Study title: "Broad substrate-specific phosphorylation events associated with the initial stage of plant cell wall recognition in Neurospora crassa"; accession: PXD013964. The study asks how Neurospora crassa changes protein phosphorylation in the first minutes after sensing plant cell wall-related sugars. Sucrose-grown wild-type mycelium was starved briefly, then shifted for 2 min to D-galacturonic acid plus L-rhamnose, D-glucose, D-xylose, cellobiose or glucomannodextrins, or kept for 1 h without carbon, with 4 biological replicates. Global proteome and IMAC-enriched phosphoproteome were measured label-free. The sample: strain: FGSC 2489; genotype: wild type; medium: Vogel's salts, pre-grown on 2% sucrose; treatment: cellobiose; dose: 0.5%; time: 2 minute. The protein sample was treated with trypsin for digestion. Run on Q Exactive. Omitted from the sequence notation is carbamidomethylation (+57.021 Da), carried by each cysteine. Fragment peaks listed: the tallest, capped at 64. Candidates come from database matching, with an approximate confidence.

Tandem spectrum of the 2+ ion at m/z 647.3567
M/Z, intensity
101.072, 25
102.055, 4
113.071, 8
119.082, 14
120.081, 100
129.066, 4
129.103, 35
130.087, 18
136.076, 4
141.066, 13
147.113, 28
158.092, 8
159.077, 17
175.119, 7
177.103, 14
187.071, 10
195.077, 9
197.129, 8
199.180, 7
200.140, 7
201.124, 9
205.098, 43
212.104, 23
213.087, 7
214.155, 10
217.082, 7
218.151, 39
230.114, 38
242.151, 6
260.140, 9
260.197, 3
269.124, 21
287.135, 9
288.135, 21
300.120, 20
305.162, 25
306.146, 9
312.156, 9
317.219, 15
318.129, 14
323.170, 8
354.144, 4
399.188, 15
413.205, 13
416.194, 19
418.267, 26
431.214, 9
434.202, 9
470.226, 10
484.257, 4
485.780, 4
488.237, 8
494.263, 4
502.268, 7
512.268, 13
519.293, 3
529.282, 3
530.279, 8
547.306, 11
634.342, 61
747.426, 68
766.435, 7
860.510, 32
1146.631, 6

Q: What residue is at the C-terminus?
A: Lysine (K)

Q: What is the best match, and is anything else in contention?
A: FGTQIISETVAK
P(correct): 99%
Other contenders: none close

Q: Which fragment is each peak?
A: y1 +K 147.113, y2 +A 218.151, y3 +V 317.219, y4 +T 418.267, y5 +E 547.306, y6 +S 634.342, y7 +I 747.426, y8 +I 860.510, y11 +GTQ 1146.631, b2 +FG 205.098, b3 +T 306.146, b4 +Q 434.202, y1-H2O 129.103, y1-NH3 130.087, y2-H2O 200.140, y2-NH3 201.124, y5-NH3 530.279, y9-H2O(2+) 485.780, b3-H2O 288.135, b4-H2O 416.194, b5-H2O 529.282, a2 177.103, int GT-H2O 141.066, int GT 159.077, int TQ-H2O 212.104, int QI-CO 214.155, int SE 217.082, int TQ 230.114, int QI 242.151, int GTQ-H2O 269.124, int GTQ 287.135, int SET-H2O 300.120, int SET 318.129, int ISET 431.214, immonium Q 101.072, immonium E 102.055, immonium F 120.081